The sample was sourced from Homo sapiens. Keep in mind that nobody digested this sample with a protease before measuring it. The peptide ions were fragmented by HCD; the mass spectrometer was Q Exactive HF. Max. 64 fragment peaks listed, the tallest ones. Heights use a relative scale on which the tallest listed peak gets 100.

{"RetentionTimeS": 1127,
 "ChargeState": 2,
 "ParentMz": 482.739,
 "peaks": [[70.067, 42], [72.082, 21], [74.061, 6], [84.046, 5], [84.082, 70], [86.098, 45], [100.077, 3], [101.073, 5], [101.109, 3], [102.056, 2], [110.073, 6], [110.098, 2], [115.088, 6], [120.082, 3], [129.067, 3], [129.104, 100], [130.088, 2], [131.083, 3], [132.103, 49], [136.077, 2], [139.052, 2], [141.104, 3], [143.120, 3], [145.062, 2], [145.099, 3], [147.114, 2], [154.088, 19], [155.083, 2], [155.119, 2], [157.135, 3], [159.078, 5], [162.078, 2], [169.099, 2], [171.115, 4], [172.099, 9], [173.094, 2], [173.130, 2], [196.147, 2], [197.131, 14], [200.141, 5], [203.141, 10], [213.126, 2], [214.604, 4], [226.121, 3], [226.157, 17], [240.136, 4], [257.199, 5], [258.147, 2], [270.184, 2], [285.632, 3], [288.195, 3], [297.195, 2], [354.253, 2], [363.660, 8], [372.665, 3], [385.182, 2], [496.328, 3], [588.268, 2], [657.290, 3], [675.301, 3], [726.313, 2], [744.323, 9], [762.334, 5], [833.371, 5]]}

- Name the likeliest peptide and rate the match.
  KEEGSGSSAL, probability 0.99

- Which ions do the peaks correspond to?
  84.046 = imm. E-H2O, 84.082 = imm. K-NH3, 86.098 = imm. L/I, 101.109 = a1+, 102.056 = imm. E, 132.103 = y1+, 203.141 = y2+, 240.136 = b2-H2O+, 258.147 = b2+, 285.632 = b6-H2O++, 372.665 = b8-H2O++, 588.268 = b6+, 657.290 = b7-H2O+, 675.301 = b7+, 744.323 = b8-H2O+, 762.334 = b8+, 833.371 = b9+

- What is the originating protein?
  Oxysterol-binding protein-related protein 5 (OSBPL5, Q9H0X9), residues 610 to 619.

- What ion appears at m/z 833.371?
  Peak at m/z 833.371, assigned b9+: the first 9 residues (KEEGSGSSA), charge 1+.

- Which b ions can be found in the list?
  b2, b6, b7, b8 and b9.

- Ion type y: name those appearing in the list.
  y1 and y2.